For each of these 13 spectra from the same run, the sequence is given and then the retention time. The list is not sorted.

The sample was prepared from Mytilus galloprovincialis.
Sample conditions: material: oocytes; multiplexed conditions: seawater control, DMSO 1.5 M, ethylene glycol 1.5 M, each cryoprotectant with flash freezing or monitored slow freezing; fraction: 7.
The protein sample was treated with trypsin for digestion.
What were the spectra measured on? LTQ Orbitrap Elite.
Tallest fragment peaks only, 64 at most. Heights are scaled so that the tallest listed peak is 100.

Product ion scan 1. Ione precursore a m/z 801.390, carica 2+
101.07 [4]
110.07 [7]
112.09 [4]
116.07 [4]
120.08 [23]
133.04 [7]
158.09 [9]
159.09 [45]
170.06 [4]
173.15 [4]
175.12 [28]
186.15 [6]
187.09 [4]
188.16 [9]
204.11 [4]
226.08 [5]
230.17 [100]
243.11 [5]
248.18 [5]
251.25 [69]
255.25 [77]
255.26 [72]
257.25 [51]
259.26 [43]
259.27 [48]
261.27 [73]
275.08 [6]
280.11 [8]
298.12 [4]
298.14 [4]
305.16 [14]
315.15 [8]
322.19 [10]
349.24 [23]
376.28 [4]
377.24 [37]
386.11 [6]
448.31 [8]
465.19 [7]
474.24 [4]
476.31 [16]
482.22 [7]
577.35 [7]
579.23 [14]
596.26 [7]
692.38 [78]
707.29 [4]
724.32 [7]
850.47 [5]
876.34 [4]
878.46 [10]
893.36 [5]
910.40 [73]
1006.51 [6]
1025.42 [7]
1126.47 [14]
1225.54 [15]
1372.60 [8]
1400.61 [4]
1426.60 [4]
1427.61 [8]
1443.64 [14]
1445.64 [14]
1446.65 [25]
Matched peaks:
mz,ion
175.12,y1
322.19,y2
482.22,y3
596.26,y4
724.32,y5
910.40,y6
1025.42,y7
1126.47,y8
1225.54,y9
377.24,b1
476.31,b2
577.35,b3
692.38,b4
878.46,b5
1006.51,b6
158.09,y1-NH3
305.16,y2-NH3
465.19,y3-NH3
579.23,y4-NH3
707.29,y5-NH3
893.36,y6-NH3
349.24,a1
448.31,a2
850.47,a5
101.07,immonium Q
112.09,immonium R-NH3
120.08,immonium F
133.04,immonium C(cam)
159.09,immonium W
230.17,whole tag
Proposed peptide: (tmt)-FVTDWQNC(cam)FR (confidence 99%)
Retention time: 143.3 min

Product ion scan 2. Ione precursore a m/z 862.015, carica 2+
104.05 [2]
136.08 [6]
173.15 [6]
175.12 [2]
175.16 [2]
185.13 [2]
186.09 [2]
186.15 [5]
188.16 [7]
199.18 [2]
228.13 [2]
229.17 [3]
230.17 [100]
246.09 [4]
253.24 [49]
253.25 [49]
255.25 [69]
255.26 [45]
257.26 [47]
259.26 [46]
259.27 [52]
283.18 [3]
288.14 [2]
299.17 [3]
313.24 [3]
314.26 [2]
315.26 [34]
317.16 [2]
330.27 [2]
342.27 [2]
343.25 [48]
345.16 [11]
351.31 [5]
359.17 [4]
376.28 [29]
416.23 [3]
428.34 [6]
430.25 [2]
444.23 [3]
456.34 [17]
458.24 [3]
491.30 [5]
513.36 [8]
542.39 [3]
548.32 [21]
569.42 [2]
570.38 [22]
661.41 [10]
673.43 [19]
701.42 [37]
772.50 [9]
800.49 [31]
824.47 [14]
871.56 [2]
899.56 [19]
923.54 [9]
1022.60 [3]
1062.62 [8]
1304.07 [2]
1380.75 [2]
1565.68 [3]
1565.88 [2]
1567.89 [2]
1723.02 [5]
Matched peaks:
mz,ion
376.28,y1
491.30,y2
548.32,y3
661.41,y4
824.47,y5
923.54,y6
1022.60,y7
343.25,b1
456.34,b2
513.36,b3
570.38,b4
701.42,b5
800.49,b6
899.56,b7
1062.62,b8
315.26,a1
428.34,a2
542.39,a4
673.43,a5
772.50,a6
871.56,a7
1723.02,parent
228.13,internal-IGG
246.09,internal-GGM
288.14,internal-GMV
345.16,internal-GGMV
359.17,internal-IGGM
104.05,immonium M
136.08,immonium Y
230.17,whole tag
Proposed peptide: (tmt)-LIGGMVVYIGDK(tmt) (confidence 99%)
Retention time: 160.5 min

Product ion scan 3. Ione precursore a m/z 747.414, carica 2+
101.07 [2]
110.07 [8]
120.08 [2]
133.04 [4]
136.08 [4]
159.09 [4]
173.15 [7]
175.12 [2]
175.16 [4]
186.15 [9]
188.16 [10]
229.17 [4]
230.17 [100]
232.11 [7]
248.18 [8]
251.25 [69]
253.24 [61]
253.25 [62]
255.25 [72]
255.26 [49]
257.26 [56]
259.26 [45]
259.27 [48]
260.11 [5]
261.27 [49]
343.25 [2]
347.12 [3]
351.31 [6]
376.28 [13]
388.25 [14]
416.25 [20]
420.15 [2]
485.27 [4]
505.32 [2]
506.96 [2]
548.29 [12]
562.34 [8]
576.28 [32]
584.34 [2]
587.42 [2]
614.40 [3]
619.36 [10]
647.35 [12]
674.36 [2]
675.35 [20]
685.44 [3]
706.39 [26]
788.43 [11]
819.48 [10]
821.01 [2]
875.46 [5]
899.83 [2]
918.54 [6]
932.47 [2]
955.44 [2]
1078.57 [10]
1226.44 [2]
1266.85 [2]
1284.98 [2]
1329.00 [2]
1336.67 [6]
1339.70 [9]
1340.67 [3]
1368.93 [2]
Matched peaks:
mz,ion
376.28,y1
505.32,y2
562.34,y3
619.36,y4
706.39,y5
819.48,y6
918.54,y7
1078.57,y8
416.25,b1
576.28,b2
675.35,b3
788.43,b4
875.46,b5
388.25,a1
548.29,a2
647.35,a3
133.04,immonium C(cam)
159.09,immonium W
230.17,whole tag
Proposed peptide: (tmt)-WC(cam)VISGGEK(tmt) (confidence 99%)
Retention time: 114.3 min

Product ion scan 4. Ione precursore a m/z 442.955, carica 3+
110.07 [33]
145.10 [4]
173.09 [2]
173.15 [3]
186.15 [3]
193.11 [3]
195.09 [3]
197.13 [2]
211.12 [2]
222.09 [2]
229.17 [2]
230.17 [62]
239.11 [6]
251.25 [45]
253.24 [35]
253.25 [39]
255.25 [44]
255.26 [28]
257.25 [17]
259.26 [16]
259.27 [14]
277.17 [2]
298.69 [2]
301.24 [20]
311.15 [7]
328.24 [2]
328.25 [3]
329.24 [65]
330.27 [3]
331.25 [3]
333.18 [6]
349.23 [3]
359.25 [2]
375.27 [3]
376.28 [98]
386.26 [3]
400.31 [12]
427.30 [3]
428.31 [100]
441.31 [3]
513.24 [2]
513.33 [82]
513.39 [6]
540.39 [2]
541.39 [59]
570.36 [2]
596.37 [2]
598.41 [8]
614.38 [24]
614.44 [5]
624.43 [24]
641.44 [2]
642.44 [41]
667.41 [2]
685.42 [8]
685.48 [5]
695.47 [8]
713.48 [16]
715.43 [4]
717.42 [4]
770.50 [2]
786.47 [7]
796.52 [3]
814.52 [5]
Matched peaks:
mz,ion
376.28,y1
513.33,y2
614.38,y3
685.42,y4
786.47,y5
329.24,b1
428.31,b2
541.39,b3
642.44,b4
713.48,b5
814.52,b6
359.25,y1-NH3
596.37,y3-H2O
298.69,y3-H2O 2+
667.41,y4-H2O
624.43,b4-H2O
695.47,b5-H2O
796.52,b6-H2O
301.24,a1
400.31,a2
614.44,a4
685.48,a5
145.10,internal-TA-CO
173.09,internal-TA
211.12,internal-TH-CO
239.11,internal-TH
230.17,whole tag
Proposed peptide: (tmt)-VVLTATHK(tmt) (confidence 99%)
Retention time: 75.8 min

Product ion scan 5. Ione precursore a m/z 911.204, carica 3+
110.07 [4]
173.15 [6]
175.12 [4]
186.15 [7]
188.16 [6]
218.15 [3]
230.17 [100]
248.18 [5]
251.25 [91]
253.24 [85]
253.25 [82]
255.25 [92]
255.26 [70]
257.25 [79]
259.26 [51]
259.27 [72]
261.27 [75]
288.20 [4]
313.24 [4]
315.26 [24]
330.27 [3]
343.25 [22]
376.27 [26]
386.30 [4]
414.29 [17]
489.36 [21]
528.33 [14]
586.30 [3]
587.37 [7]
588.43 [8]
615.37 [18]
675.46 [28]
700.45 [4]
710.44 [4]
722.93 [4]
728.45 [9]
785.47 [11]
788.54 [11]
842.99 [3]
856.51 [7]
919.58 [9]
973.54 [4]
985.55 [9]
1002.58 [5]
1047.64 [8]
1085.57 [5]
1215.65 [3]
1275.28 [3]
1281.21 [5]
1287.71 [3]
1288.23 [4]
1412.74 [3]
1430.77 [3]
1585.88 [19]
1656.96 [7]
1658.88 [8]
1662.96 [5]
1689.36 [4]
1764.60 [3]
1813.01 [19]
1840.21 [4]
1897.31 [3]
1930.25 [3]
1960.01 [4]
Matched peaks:
mz,ion
376.27,y1
489.36,y2
588.43,y3
675.46,y4
788.54,y5
919.58,y6
1047.64,y7
1002.58,y14 2+
343.25,b1
414.29,b2
528.33,b3
615.37,b4
728.45,b5
785.47,b6
856.51,b7
985.55,b8
1585.88,b11
842.99,b12 2+
1813.01,b13
710.44,b5-H2O
315.26,a1
386.30,a2
587.37,a4
700.45,a5
230.17,whole tag
Proposed peptide: (tmt)-LANSLGAEK(tmt)ENVQMISVLK(tmt) (confidence 99%)
Retention time: 143.8 min

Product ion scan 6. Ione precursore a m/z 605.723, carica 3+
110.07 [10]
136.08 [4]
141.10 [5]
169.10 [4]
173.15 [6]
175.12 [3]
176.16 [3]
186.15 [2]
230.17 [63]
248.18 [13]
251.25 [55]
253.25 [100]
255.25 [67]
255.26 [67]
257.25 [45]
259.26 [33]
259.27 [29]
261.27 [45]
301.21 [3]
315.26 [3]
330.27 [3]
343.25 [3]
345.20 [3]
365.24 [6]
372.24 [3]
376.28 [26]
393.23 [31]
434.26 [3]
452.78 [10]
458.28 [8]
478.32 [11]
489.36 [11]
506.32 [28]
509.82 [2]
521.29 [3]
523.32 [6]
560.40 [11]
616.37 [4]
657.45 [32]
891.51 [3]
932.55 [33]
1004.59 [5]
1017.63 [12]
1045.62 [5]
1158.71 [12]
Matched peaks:
mz,ion
376.28,y1
489.36,y2
560.40,y3
657.45,y4
345.20,b1
932.55,b4
523.32,b5 2+
1158.71,b6
230.17,whole tag
Proposed peptide: (tmt)-DK(tmt)TELLPAIK(tmt) (confidence 99%)
Retention time: 115.9 min

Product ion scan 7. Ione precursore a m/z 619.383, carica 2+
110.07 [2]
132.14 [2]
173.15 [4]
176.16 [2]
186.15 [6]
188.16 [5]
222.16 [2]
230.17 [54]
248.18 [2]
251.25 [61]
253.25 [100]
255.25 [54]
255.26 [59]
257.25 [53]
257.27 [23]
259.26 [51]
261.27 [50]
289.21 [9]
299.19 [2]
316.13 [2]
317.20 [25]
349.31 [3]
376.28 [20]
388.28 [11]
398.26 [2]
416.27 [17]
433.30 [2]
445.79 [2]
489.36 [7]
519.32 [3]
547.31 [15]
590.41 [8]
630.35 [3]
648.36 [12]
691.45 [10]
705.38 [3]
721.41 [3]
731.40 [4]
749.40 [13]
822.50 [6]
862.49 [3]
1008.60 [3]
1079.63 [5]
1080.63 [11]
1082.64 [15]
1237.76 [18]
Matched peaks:
mz,ion
376.28,y1
489.36,y2
590.41,y3
691.45,y4
822.50,y5
317.20,b1
416.27,b2
547.31,b3
648.36,b4
749.40,b5
862.49,b6
398.26,b2-H2O
630.35,b4-H2O
731.40,b5-H2O
289.21,a1
388.28,a2
519.32,a3
721.41,a5
1237.76,parent
230.17,whole tag
Proposed peptide: (tmt)-SVMTTIK(tmt) (confidence 99%)
Retention time: 93.6 min

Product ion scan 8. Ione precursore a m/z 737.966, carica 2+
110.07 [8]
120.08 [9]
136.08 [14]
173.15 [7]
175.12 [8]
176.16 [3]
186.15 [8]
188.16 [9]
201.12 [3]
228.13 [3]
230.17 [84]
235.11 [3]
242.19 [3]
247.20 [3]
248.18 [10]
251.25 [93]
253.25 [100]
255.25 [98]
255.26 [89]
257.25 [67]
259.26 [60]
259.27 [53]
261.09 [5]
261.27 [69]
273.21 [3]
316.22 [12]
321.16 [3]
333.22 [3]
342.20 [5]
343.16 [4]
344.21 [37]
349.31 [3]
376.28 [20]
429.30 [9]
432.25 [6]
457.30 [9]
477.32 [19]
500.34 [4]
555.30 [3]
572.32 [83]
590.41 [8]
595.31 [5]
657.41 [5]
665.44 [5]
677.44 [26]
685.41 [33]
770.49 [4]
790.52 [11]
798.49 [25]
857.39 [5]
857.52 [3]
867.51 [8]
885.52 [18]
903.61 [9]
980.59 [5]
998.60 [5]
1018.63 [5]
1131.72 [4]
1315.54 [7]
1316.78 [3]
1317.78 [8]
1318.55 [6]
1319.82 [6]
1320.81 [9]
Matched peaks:
mz,ion
376.28,y1
477.32,y2
590.41,y3
677.44,y4
790.52,y5
903.61,y6
1018.63,y7
1131.72,y8
344.21,b1
457.30,b2
572.32,b3
685.41,b4
798.49,b5
885.52,b6
998.60,b7
555.30,b3-NH3
867.51,b6-H2O
980.59,b7-H2O
316.22,a1
429.30,a2
657.41,a4
770.49,a5
857.52,a6
342.20,internal-LDL
230.17,whole tag
Proposed peptide: (tmt)-NLDLLSLTK(tmt) (confidence 99%)
Retention time: 149.6 min

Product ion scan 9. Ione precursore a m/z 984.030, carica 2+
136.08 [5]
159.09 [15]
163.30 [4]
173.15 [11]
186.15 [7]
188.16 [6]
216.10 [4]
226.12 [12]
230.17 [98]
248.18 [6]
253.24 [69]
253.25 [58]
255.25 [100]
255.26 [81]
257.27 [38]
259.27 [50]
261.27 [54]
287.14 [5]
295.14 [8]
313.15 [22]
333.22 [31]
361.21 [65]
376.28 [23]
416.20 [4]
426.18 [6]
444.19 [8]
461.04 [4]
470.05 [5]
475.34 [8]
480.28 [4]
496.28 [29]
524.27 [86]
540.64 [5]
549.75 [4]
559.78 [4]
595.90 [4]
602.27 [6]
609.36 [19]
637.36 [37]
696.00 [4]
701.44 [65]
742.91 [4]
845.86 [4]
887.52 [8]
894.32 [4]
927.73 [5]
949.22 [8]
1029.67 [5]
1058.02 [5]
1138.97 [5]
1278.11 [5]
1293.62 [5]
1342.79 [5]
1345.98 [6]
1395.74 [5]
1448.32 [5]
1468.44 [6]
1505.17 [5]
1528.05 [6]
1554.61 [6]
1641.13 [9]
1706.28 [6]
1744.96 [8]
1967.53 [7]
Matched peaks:
mz,ion
376.28,y1
475.34,y2
701.44,y4
887.52,y5
361.21,b1
524.27,b2
637.36,b3
333.22,a1
496.28,a2
609.36,a3
295.14,internal-PQS-H2O
313.15,internal-PQS
444.19,internal-PQSM
136.08,immonium Y
159.09,immonium W
230.17,whole tag
Proposed peptide: (tmt)-MYIPQSMWPEVK(tmt) (confidence 99%)
Retention time: 159.5 min

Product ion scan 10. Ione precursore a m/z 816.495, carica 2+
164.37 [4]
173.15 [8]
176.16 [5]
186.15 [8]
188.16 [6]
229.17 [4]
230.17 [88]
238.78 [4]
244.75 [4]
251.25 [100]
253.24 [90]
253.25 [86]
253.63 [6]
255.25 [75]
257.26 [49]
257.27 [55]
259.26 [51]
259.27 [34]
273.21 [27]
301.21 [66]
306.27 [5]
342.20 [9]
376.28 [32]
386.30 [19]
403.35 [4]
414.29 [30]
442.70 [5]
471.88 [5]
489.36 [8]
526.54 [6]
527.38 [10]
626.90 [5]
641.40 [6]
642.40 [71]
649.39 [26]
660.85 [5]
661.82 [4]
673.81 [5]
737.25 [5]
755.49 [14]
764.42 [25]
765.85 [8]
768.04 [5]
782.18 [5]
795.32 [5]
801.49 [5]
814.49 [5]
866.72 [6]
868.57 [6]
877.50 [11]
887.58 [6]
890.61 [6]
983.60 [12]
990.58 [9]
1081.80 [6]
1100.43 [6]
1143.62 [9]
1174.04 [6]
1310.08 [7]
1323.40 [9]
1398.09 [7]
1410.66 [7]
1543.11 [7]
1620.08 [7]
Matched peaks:
mz,ion
376.28,y1
489.36,y2
649.39,y3
764.42,y4
877.50,y5
990.58,y6
301.21,b1
414.29,b2
527.38,b3
642.40,b4
755.49,b5
868.57,b6
983.60,b7
1143.62,b8
273.21,a1
386.30,a2
342.20,internal-ILD
230.17,whole tag
Proposed peptide: (tmt)-AILDLIDC(cam)IK(tmt) (confidence 99%)
Retention time: 187.4 min

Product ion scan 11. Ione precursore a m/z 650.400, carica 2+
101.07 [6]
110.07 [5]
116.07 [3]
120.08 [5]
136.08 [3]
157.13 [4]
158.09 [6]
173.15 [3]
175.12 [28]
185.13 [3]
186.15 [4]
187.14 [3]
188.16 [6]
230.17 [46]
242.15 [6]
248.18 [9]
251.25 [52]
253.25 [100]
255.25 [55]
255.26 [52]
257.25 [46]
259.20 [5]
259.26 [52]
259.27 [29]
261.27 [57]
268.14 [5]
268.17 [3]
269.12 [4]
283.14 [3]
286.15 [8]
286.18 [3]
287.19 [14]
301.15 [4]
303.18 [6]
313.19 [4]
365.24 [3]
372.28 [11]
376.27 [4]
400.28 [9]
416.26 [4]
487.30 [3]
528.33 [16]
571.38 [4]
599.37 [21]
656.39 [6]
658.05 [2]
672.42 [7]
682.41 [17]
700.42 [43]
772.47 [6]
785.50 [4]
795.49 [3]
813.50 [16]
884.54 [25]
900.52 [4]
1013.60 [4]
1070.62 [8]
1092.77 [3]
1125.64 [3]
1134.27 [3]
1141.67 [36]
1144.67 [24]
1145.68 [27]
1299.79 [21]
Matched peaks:
mz,ion
175.12,y1
303.18,y2
416.26,y3
487.30,y4
772.47,y7
900.52,y8
287.19,b1
400.28,b2
528.33,b3
599.37,b4
700.42,b5
813.50,b6
884.54,b7
158.09,y1-NH3
286.15,y2-NH3
682.41,b5-H2O
795.49,b6-H2O
259.20,a1
372.28,a2
571.38,a4
672.42,a5
785.50,a6
1299.79,parent
268.17,internal-ATI-H2O
283.14,internal-QAT-H2O
286.18,internal-ATI
301.15,internal-QAT
313.19,internal-LQA
101.07,immonium Q
230.17,whole tag
Proposed peptide: (tmt)-GLQATIALQR (confidence 99%)
Retention time: 101.2 min

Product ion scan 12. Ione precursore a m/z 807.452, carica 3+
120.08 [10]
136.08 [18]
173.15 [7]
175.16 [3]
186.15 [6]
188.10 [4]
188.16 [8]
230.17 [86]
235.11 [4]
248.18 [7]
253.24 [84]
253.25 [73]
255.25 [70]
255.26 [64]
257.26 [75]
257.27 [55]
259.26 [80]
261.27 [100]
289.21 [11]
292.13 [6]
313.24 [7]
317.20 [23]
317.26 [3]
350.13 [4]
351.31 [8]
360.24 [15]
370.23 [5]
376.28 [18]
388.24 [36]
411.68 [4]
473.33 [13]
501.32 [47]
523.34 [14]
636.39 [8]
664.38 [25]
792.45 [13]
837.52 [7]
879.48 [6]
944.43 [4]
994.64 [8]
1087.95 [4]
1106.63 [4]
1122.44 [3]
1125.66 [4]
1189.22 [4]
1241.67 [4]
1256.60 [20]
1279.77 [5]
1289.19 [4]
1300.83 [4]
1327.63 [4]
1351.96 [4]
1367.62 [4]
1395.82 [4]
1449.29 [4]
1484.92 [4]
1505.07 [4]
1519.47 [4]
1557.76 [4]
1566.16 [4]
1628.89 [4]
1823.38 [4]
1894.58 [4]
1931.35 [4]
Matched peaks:
mz,ion
376.28,y1
523.34,y2
994.64,y4
1279.77,y7
1628.89,y10
317.20,b1
388.24,b2
501.32,b3
664.38,b4
792.45,b5
879.48,b6
1256.60,b9
1327.63,b10
370.23,b2-H2O
289.21,a1
360.24,a2
473.33,a3
636.39,a4
350.13,internal-SFD
120.08,immonium F
136.08,immonium Y
230.17,whole tag
Proposed peptide: (tmt)-SALYQSFDDAVNK(tmt)FK(tmt) (confidence 99%)
Retention time: 153.3 min

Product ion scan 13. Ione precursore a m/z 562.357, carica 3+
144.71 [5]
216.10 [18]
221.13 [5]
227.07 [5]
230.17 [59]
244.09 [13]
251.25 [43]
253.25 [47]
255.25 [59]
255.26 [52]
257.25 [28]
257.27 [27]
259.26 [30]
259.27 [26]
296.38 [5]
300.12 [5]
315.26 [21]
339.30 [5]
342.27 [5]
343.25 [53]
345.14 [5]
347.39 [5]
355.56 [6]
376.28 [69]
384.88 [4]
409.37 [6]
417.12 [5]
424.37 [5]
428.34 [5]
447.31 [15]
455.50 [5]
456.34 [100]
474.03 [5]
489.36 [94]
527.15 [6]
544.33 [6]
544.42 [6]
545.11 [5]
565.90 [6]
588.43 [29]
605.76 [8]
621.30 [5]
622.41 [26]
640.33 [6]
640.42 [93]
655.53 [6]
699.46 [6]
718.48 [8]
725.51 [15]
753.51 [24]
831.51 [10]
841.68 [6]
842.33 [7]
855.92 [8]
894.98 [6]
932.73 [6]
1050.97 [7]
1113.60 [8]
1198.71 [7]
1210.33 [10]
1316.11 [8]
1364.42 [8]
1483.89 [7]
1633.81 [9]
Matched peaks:
mz,ion
376.28,y1
489.36,y2
588.43,y3
831.51,y5
343.25,b1
456.34,b2
640.42,b4
753.51,b5
699.46,y4-H2O
622.41,b4-H2O
315.26,a1
428.34,a2
725.51,a5
216.10,internal-TN
244.09,internal-NE
345.14,internal-TNE
230.17,whole tag
Proposed peptide: (tmt)-ILPSITNEVLK(tmt) (confidence 99%)
Retention time: 153.1 min